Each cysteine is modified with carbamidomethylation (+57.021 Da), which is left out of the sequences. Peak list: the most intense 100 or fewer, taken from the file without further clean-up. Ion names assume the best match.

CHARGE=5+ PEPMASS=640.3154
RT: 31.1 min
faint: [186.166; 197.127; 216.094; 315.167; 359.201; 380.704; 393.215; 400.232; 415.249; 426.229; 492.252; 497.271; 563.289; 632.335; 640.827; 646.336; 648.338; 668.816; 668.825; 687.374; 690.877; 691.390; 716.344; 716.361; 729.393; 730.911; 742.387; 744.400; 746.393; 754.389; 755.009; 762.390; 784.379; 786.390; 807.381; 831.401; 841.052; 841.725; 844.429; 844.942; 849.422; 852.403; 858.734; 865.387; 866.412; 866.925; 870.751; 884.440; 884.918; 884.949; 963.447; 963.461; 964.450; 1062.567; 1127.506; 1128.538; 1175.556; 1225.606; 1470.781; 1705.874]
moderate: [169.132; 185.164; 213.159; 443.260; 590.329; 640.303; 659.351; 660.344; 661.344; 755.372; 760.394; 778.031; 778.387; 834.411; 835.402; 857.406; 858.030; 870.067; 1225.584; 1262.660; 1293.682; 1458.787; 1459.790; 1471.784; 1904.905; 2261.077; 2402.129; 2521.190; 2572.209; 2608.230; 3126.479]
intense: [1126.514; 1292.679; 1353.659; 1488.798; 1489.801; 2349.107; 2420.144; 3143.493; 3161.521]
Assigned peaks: y4 = 492.252; y5 = 648.338; y7 = 834.411; y8 = 963.461; y9 = 1126.514; y10 = 1225.584; y11 = 1353.659; y13^2 = 784.379; y15^2 = 884.440; y18^3 = 716.361; y20 = 2349.107; y21 = 2420.144; y21^3 = 807.381; y22 = 2521.190; y22^3 = 841.052; y23 = 2608.230; y23^3 = 870.067; b4 = 443.260; b5 = 590.329; b16^2 = 866.412; y11-NH3^2 = 668.816; y21-H2O = 2402.129; b4-NH3 = 426.229; b6-H2O = 659.351; b6-NH3 = 660.344; b7-H2O = 760.394; b7-H2O^2 = 380.704; b16-H2O^2 = 857.406; int. SQV = 315.167; b6-NH3 iso1 = 661.344; y15^2 iso1 = 884.949
Plausible peptides:
* KSQVFSTASDNQHTVTIQVYEGERPM[Oxidation]TK | 0.99
Modifications: oxidation on M26
Molecular formula: C136H217N39O48S
Monoisotopic mass: 3196.5459 Da
Explained intensity: 50%
Cleavages seen: 16 of 27

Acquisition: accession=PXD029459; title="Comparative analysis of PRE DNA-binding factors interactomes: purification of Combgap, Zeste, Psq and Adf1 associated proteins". The sample was obtained from Drosophila melanogaster. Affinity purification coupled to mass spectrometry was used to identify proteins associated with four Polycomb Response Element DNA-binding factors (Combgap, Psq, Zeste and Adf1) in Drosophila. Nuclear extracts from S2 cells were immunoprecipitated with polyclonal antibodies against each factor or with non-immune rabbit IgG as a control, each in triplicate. Sample conditions: strain: S2 cells; material: nuclear extract; extract: immunoprecipitation eluate. Proteins were proteolysed with trypsin. Measured on Orbitrap Fusion Lumos.